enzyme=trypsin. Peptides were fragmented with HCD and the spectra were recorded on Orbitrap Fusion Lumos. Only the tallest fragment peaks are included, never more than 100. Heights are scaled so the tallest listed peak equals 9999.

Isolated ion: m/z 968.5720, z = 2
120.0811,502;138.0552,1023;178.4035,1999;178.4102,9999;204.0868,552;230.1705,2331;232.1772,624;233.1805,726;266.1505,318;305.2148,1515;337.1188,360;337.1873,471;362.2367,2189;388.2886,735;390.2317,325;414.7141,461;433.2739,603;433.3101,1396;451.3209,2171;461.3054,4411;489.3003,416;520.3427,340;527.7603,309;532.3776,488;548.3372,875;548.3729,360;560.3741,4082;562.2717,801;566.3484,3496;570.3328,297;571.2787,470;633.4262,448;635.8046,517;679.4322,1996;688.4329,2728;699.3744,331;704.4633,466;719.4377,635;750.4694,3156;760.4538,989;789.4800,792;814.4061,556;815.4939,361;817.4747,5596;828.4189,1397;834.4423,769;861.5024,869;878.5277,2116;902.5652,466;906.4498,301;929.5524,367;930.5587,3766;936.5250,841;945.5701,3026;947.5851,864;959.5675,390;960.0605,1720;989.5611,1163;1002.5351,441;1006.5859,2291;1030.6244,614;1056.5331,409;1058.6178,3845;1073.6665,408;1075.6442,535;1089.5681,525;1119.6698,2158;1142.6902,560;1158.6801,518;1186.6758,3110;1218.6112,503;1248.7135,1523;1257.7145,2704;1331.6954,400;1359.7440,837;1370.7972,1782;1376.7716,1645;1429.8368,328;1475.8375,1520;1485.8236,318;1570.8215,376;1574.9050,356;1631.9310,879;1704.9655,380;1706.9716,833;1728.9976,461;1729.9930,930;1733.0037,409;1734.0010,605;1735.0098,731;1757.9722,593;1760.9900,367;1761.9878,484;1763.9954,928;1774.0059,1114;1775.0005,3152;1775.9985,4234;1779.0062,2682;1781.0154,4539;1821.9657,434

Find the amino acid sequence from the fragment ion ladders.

Precursor (2+) at m/z 968.5720: neutral mass 1935.129 Da.

The y ladder begins at 19.018 (water plus a proton) and is read from the C-terminus:
y1 451.3209: +432.3031 = K(+304.21)
y2 566.3484: +115.0275 = possibly D
y3 679.4322: +113.0838 = L/I
y4 750.4694: +71.0372 = A
y5 878.5277: +128.0583 = Q
y6 1006.5859: +128.0582 = Q
y7 1119.6698: +113.0839 = L/I
y8 1248.7135: +129.0437 = E
y9 1376.7716: +128.0581 = Q
y10 1475.8375: +99.0659 = V
y11 1574.9050: +99.0675 = V
Gap between the last y ion and the whole peptide (MH+): 361.23 = G with the terminal +304.21

b ladder, read from the N-terminal end, beginning with a proton (1.007):
b1 362.2367: +361.2294 = G with the terminal +304.21
b2 461.3054: +99.0687 = V
b3 560.3741: +99.0687 = V
b4 688.4329: +128.0588 = Q
b5 817.4747: +129.0418 = E
b6 930.5587: +113.0840 = L/I
b7 1058.6178: +128.0591 = Q
b8 1186.6758: +128.0580 = Q
b9 1257.7145: +71.0387 = A
b10 1370.7972: +113.0827 = L/I
b11 1485.8236: +115.0264 = possibly D
End of the b ladder to MH+ - H2O: 432.30 = K(+304.21)

These singly charged ions give only part of the sequence: [TMTpro]-GVVQELQQAL(115.0264 Da)K[TMTpro]. Mass does not tell L from I, so L stands for either.

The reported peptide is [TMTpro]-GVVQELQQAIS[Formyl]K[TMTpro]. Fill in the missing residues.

115.0264 Da is S[Formyl], whose residues add up to 115.027.
Peptide mass: 1935.129 Da (calculated).

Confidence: strong, 90%
Fragment annotation: b5 = 817.4747 | b2 = 461.3054 | b3 = 560.3741 | b7 = 1058.6178 | b6 = 930.5587 | y2 = 566.3484 | y4 = 750.4694 | b8 = 1186.6758 | b4 = 688.4329 | b9 = 1257.7145 | y6 = 1006.5859 | b1 = 362.2367 | y1 = 451.3209 | y7 = 1119.6698 | y5 = 878.5277 | y3 = 679.4322 | b10 = 1370.7972 | p-NH3++ = 960.0605 | y9 = 1376.7716 | y8 = 1248.7135 | y10 = 1475.8375 | intact tag = 305.2148 | a2 = 433.3101 | y6-NH3 = 989.5611 | y2-H2O = 548.3372 | y5-NH3 = 861.5024 | y9-NH3 = 1359.7440 | a5 = 789.4800 | a7 = 1030.6244 | a8 = 1158.6801 | a3 = 532.3776 | a6 = 902.5652 | p-H2O++ = 959.5675 | y11 = 1574.9050 | b11 = 1485.8236